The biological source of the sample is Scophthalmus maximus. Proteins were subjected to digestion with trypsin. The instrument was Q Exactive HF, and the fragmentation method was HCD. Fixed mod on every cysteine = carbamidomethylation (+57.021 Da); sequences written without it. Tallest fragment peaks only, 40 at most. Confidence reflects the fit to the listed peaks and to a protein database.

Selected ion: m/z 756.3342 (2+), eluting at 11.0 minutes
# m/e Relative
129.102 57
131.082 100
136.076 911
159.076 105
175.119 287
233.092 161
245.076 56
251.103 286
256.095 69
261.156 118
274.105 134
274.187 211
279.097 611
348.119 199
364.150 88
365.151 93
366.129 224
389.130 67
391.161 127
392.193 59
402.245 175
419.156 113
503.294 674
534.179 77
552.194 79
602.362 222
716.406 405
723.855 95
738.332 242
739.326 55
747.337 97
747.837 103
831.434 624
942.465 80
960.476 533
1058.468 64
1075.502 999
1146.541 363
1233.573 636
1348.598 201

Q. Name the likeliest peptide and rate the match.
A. YN[Deamidated]SADEDNVTQVR (99%)

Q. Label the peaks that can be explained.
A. 131.082 -> int(SA-CO) | 136.076 -> imm. Y | 159.076 -> int(SA) | 175.119 -> y1 | 245.076 -> int(DE) | 251.103 -> a2 | 256.095 -> int(N[Deamidated]SA-H2O) | 274.105 -> int(N[Deamidated]SA) | 274.187 -> y2 | 279.097 -> b2 | 348.119 -> b3-H2O | 366.129 -> b3 | 389.130 -> int(N[Deamidated]SAD) | 402.245 -> y3 | 419.156 -> b4-H2O | 503.294 -> y4 | 534.179 -> b5-H2O | 552.194 -> b5 | 602.362 -> y5 | 716.406 -> y6 | 831.434 -> y7 | 942.465 -> y8-H2O | 960.476 -> y8 | 1058.468 -> y9-NH3 | 1075.502 -> y9 | 1146.541 -> y10 | 1233.573 -> y11 | 1348.598 -> y12

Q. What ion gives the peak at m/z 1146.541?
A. The ion at m/z 1146.541 is y10, corresponding to the last 10 residues (ADEDNVTQVR), charge 1+.